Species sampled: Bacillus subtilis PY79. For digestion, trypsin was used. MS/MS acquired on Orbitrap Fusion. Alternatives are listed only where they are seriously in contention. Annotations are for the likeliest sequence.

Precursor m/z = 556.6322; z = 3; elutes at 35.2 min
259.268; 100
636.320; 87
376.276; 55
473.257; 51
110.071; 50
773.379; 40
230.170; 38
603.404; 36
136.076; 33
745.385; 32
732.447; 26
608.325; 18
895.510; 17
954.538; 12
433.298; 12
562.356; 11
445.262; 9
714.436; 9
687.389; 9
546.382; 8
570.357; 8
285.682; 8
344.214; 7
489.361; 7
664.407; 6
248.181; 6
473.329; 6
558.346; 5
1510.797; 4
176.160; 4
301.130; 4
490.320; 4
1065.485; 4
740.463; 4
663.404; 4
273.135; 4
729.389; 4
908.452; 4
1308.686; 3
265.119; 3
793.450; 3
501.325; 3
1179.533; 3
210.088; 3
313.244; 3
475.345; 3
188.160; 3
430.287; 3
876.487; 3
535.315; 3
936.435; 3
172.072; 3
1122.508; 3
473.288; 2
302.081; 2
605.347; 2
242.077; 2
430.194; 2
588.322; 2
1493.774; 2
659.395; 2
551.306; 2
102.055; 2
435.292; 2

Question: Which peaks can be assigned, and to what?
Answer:
376.276 → y1
489.361 → y2
546.382 → y3
603.404 → y4
732.447 → y5
895.510 → y6
344.214 → b1
473.257 → b2
636.320 → b3
773.379 → b4
936.435 → b5
1065.485 → b6
1122.508 → b7
1179.533 → b8
714.436 → y5-H2O
445.262 → a2
608.325 → a3
745.385 → a4
908.452 → a5
273.135 → int YH-CO
301.130 → int YH
102.055 → imm E
110.071 → imm H
136.076 → imm Y
230.170 → whole tag

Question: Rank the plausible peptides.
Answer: [+229.1629]-NEYHYEGGIK[+229.1629] [firm]

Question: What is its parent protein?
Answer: DNA gyrase subunit B (gyrB, P05652), residues 218 to 227.

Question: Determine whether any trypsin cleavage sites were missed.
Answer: No, none.

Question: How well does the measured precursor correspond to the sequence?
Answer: The expected m/z is 556.6313, making the error +1.6 ppm.

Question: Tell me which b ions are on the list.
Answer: b1, b2, b3, b4, b5, b6, b7 and b8.